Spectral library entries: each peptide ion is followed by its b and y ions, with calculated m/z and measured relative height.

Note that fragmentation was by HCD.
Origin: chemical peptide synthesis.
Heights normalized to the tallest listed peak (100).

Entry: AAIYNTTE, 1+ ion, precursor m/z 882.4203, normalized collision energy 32
143.081,8(b2) 148.060,5(y1)
249.108,39(y2) 256.166,100(b3)
350.156,9(y3) 419.229,17(b4)
464.199,12(y4) 627.262,10(y5)

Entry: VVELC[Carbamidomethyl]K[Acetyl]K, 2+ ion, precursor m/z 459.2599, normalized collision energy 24
147.113,8(y1) 199.144,38(b2)
317.218,8(y2) 328.187,6(b3)
360.191,2(y5²⁺) 409.726,8(y6²⁺)
441.271,2(b4) 477.249,14(y3)
590.333,20(y4) 719.376,100(y5)
818.444,16(y6)

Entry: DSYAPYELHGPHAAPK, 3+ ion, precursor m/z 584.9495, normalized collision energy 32
147.113,26(y1) 203.066,18(b2)
244.166,97(y2) 315.203,18(y3)
339.190,2(y7²⁺) 366.130,26(b3)
386.240,3(y4) 407.720,4(y8²⁺)
437.167,3(b4) 464.262,10(y9²⁺)
528.783,12(y10²⁺) 610.315,20(y11²⁺)
620.352,12(y6) 658.841,100(y12²⁺)
677.373,34(y7) 694.359,35(y13²⁺)
814.432,32(y8) 819.407,12(y15²⁺)
927.516,14(y9) 1056.558,11(y10)
1219.622,4(y11)

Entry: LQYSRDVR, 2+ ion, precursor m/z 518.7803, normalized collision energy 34
175.119,12(y1) 242.150,8(b2)
274.187,100(y2) 389.214,1(y3)
398.209,1(y6²⁺) 462.238,2(y7²⁺)
648.346,3(b5) 763.373,77(b6)
795.411,2(y6) 862.442,2(b7)

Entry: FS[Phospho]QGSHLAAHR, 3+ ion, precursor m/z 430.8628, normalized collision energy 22
175.119,19(y1) 192.111,1(y3²⁺)
227.630,2(y4²⁺) 284.172,25(y5²⁺)
312.178,10(y2) 315.074,20(b2)
352.701,9(y6²⁺) 362.626,20(b6²⁺)
383.215,35(y3) 396.217,10(y7²⁺)
419.168,11(b7²⁺) 424.728,70(y8²⁺)
454.252,100(y4) 454.687,3(b8²⁺)
488.757,49(y9²⁺) 567.336,33(y5)
572.256,76(y10²⁺) 704.395,3(y6)
724.245,7(b6) 791.427,1(y7)
848.449,2(y8)

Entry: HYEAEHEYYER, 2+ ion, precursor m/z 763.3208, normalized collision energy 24
175.119,18(y1) 301.130,90(b2)
430.172,15(b3) 501.209,10(b4)
630.288,13(y4) 694.791,91(y10²⁺)
759.331,13(y5) 767.311,14(b6)
896.390,31(y6) 1025.432,15(y7)
1096.469,38(y8) 1225.512,100(y9)
1351.523,10(b10) 1388.575,36(y10)

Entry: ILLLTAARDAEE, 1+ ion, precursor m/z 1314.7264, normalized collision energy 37
227.175,100(b2) 277.103,1(y2)
340.259,46(b3) 453.344,4(b4)
554.391,4(b5) 619.268,6(y5)
625.428,3(b6) 690.305,6(y6)
696.465,1(b7) 761.342,6(y7)
852.567,8(b8) 862.390,3(y8)
967.594,18(b9) 975.474,2(y9)
1038.631,2(b10) 1088.558,2(y10)
1167.673,9(b11)

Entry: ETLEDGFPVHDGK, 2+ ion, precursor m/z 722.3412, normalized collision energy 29
147.113,7(y1) 204.134,15(y2)
231.098,21(b2) 319.161,18(y3)
326.674,1(y6²⁺) 344.182,7(b3)
428.719,1(y8²⁺) 456.220,43(y4)
473.224,4(b4) 486.233,2(y9²⁺)
550.754,4(y10²⁺) 555.289,6(y5)
607.296,11(y11²⁺) 645.273,3(b6)
652.341,100(y6) 657.820,6(y12²⁺)
792.341,3(b7) 799.410,15(y7)
856.431,42(y8) 971.458,51(y9)
1100.501,38(y10) 1125.521,1(b10)
1213.585,19(y11) 1240.548,4(b11)

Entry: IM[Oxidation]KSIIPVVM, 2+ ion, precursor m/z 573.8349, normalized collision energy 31
150.058,57(y1) 249.127,100(y2)
261.127,11(b2) 348.195,1(y3)
389.222,5(b3) 400.241,22(b7²⁺)
445.248,45(y4) 449.775,35(b8²⁺)
476.254,4(b4) 499.309,10(b9²⁺)
558.332,3(y5) 589.338,16(b5)
702.422,40(b6) 799.475,2(b7)
886.543,5(y8) 898.543,68(b8)
997.611,10(b9) 1033.578,2(y9)

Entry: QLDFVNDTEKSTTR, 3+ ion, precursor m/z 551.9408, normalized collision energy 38
175.119,26(y1) 242.150,7(b2)
276.167,10(y2) 296.674,8(y5²⁺)
361.196,2(y6²⁺) 377.214,18(y3)
411.719,29(y7²⁺) 464.246,100(y4)
469.233,27(y8²⁺) 504.245,3(b4)
526.254,63(y9²⁺) 575.789,45(y10²⁺)
592.341,79(y5) 649.323,13(y11²⁺)
706.836,13(y12²⁺) 721.384,41(y6)
822.432,53(y7) 937.458,38(y8)
1051.501,61(y9) 1062.474,5(b9)
1150.570,14(y10)

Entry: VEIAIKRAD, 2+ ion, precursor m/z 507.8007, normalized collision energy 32
229.118,84(b2) 301.685,5(y5²⁺)
337.203,17(y6²⁺) 342.202,15(b3)
361.183,10(y3) 393.745,61(y7²⁺)
405.763,2(b7²⁺) 413.239,9(b4)
458.267,29(y8²⁺) 489.278,34(y4)
602.362,45(y5) 673.399,100(y6)
786.483,77(y7) 915.526,18(y8)